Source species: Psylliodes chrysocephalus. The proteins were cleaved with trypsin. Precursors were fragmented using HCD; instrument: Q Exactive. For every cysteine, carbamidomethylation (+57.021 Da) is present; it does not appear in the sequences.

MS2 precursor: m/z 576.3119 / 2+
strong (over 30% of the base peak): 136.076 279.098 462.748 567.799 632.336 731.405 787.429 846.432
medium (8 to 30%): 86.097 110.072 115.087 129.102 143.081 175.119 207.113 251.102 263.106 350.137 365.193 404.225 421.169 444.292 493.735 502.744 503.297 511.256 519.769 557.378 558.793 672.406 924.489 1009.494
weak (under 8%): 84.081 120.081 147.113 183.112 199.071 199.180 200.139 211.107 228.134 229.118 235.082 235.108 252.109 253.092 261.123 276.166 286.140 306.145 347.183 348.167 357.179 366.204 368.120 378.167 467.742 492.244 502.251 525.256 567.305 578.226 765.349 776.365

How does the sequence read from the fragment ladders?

In neutral form, the 2+ precursor at m/z 576.3119 has a mass of 1150.609 Da.

y ladder as read from the C-terminus, with water plus a proton (19.018) as the base:
y1 175.119: +156.101 = R
y(n) 444.292: +269.173 = a mass that would fit L/I + R
y(n) 557.378: +113.086 = L/I
y(n) 672.406: +115.028 = D
y(n) 787.429: +115.023 = D
y(n) 924.489: +137.060 = H
Last y ion to MH+: 227.13 = a mass that would fit A + R, or L/I + N, or Q + V

b ions: N-terminus first, starting mass one proton (1.007):
b2 228.134: +227.127 = a mass that would fit A + R, or L/I + N, or Q + V
b3 365.193: +137.059 = H
b(n) 765.349: +400.156 = a stretch of undetermined residues
Last b ion to whole peptide (MH+, less water): 368.26 = a stretch of undetermined residues

Across the two ladders, b 765.349 to the complement of y 444.292: 57.02 = G
Across the two ladders, b 765.349 to the complement of y 175.119: 212.16 = a mass that would fit L/I + V

Result: <227.127>HDDLG<212.16>R, incomplete where a mass is shown. L = Leu or Ile.

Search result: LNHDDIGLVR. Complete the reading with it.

The gap of 227.127 is LN, calculated 227.127.
The gap of 212.16 is LV, calculated 212.152.
The peptide's calculated mass is 1150.609 Da.

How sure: very strong, 99%
Fragment assignments: {"y8^2": 462.748, "parent-NH3^2": 567.799, "y7": 787.429, "y9^2": 519.769, "imm. H": 110.072, "y1": 175.119, "imm. L/I": 86.097, "y5": 557.378, "y6": 672.406, "y8": 924.489, "y9-NH3^2": 511.256, "y4": 444.292, "b3": 365.193, "b2": 228.134, "parent-H2O^2": 567.305, "int NH": 252.109, "int HD": 253.092, "b2-NH3": 211.107, "b3-H2O": 347.183, "int HDD": 368.120, "b3-NH3": 348.167, "b7": 765.349, "int DI": 229.118, "a2": 200.139, "int DIG": 286.140}
Probable second peptide in the scan: AAYDVEVQTR (2+), giving b2 143.081, y2 276.166, b3 306.145, y3 404.225, b4 421.169, y4 503.297, y5 632.336, y6 731.405, y7 846.432, y8 1009.494